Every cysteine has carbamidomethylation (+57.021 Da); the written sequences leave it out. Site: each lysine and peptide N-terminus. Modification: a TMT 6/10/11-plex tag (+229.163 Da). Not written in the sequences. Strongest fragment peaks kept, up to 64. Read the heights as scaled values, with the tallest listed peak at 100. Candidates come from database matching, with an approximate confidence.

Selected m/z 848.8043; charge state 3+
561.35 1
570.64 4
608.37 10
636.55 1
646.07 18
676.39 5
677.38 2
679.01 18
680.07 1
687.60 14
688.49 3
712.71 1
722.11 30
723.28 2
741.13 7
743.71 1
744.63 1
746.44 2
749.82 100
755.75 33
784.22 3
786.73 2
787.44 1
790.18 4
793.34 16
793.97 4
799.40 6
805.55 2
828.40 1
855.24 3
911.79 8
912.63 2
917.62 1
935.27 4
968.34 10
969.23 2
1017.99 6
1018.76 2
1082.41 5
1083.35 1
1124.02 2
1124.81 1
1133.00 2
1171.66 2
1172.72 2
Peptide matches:
* TVMN[+0.9840]GALVKPTHIIVETMM, confident
Modifications: deamidation on N4
Calculated monoisotopic mass: 2543.3931 Da
Precursor error: -0.8 ppm
Intensity explained: 74%
Cleavages seen: 7 of 18
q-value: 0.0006
Neutral mass: 2543.391 Da
Residues the ladder does not order: T1-N4, G5-K9, P10-H12, V15-E16
Peak identities: b13³⁺ = 608.37, b14³⁺ = 646.07, b4 = 676.39, b4 iso1 = 677.38, b9²⁺ = 687.60, b16³⁺ = 722.11, b17-H2O³⁺ or b17-NH3³⁺ = 749.82, b17³⁺ = 755.75, b18-H2O³⁺ = 793.34, b12²⁺ = 855.24, b13²⁺ = 911.79, y15²⁺ = 935.27, b14²⁺ = 968.34, b16²⁺ = 1082.41

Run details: Species: Homo sapiens. Enzymatic digestion was performed using trypsin. Instrument: Orbitrap Fusion; fragmentation: CID. The fragment scans are low resolution (about ±0.5 m/z).